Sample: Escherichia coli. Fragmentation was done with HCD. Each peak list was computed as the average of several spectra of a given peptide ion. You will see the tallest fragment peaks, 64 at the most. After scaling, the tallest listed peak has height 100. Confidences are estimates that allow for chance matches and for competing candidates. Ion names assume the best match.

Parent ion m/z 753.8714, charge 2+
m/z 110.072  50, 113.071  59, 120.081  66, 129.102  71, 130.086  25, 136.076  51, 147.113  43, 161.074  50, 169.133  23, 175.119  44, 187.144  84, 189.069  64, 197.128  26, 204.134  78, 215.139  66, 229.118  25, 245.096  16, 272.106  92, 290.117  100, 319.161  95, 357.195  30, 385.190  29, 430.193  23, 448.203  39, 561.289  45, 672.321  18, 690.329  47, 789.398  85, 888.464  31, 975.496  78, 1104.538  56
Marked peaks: 290.117 b(3) | 319.161 y(3) | 272.106 b(3)-H2O | 789.398 y(7) | 187.144 internal-TL-CO | 204.134 y(2) | 975.496 y(9) | 129.102 y(1)-H2O | 215.139 internal-TL | 189.069 b(2) | 1104.538 y(10) | 161.074 a(2) | 690.329 y(6) | 561.289 y(5) | 147.113 y(1) | 448.203 y(4) | 888.464 y(8) | 385.190 b(4)-H2O | 197.128 internal-TL-H2O | 130.086 y(1)-NH3 | 229.118 internal-VE | 430.193 y(4)-H2O | 672.321 y(6)-H2O
Possible peptides:
1. GMTLESVVELEN(deam)GK (99%)
Modified residues: deamidation on N12
Elemental formula: C63H107N15O25S
Calculated monoisotopic mass: 1505.7283 Da
Explained intensity: 79%
Bond coverage: 12 of 13
Taxon: Escherichia coli
Order not shown by the fragments: G1-M2